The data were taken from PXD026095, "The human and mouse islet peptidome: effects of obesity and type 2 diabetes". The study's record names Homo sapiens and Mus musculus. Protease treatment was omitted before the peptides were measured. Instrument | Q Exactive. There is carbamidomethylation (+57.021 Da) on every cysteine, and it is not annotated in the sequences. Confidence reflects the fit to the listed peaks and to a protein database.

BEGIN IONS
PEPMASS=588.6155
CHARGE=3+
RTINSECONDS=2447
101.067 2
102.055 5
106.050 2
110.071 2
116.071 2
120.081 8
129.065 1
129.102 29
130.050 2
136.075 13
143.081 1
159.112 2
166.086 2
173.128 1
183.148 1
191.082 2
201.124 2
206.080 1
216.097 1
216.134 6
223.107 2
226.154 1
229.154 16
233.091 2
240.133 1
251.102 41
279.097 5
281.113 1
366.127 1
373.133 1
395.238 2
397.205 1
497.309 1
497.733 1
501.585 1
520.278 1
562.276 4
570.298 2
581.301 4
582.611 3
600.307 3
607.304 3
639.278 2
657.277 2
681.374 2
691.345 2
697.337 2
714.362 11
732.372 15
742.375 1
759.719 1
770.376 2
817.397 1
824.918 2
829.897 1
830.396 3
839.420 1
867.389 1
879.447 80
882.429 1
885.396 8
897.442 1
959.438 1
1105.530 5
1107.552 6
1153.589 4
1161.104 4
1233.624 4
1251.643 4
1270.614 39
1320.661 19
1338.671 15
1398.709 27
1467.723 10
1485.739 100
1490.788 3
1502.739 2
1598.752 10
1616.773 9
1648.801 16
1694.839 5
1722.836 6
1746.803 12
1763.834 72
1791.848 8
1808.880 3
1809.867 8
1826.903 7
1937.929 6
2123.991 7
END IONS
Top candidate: DYSKYLDSRRAQDF - 0.99
Modifications: none
Calculated monoisotopic mass: 1762.8275 Da
Precursor mass error: -1.6 ppm
Share of listed intensity explained: 62%
Backbone bonds with an ion: 9 of 13
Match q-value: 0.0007
Labelled peaks: 166.086 = y(1); 281.113 = y(2); 879.447 = y(7); 497.733 = y(8) 2+; 1107.552 = y(9); 1270.614 = y(10); 1398.709 = y(11); 1485.739 = y(12); 1648.801 = y(13); 279.097 = b(2); 366.127 = b(3); 770.376 = b(6); 885.396 = b(7); 1598.752 = b(13); 691.345 = y(11)-NH3 2+; 1467.723 = y(12)-H2O; 639.278 = b(5)-H2O; 867.389 = b(7)-H2O; 251.102 = a(2); 742.375 = a(6); 582.611 = precursor-H2O 3+; 1763.834 = precursor; 216.134 = internal SK; 520.278 = internal KYLD; 120.081 = imm. F; 136.075 = imm. Y